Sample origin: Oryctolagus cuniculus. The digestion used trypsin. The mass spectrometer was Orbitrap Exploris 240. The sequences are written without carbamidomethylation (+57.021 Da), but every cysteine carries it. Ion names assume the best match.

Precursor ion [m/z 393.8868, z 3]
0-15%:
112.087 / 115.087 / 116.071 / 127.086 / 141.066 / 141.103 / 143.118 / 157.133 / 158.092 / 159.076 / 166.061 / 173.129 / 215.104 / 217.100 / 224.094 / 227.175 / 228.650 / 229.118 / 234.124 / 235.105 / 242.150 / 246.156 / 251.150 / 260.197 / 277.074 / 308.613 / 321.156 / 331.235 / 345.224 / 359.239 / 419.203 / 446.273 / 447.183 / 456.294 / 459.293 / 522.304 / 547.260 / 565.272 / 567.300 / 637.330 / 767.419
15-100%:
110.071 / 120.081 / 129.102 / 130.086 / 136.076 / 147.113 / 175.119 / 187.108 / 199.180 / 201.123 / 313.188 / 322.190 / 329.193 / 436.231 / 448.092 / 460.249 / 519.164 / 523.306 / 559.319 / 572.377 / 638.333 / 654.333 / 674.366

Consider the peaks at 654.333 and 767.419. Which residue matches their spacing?
Peak-to-peak difference 113.086; matches leucine or isoleucine (L/I), residue mass 113.084.

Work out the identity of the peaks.
175.119 y1+
110.071 Imm-H
654.333 y6+
329.193 y3+
158.092 y1-NH3+
767.419 y7+
112.087 Imm-R-NH3
159.076 a2+
567.300 y5+

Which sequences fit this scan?
* ADLLLSTHPGR 99%

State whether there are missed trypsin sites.
None.